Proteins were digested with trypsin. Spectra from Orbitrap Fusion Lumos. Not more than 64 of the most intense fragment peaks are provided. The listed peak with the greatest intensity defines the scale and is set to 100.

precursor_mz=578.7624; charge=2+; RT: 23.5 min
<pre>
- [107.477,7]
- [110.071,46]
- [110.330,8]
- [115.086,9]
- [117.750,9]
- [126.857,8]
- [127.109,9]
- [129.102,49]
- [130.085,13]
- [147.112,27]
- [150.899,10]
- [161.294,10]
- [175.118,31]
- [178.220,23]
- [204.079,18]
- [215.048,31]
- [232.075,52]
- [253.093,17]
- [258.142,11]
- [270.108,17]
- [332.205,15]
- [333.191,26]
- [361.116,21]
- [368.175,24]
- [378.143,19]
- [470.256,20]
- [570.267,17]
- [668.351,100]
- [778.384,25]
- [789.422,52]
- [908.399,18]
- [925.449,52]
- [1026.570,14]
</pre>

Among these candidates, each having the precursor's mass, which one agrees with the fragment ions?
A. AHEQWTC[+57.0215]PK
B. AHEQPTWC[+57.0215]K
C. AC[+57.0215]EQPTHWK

Candidate C, AC[+57.0215]EQPTHWK.

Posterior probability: 99%
Peaks accounted for: 668.35 y5+ | 925.45 y7+ | 232.08 b2+ | 129.10 y1-H2O+ | 110.07 imm(H) | 147.11 y1+ | 333.19 y2+ | 361.12 b3+ | 470.26 y3+ | 204.08 a2+ | 130.09 y1-NH3+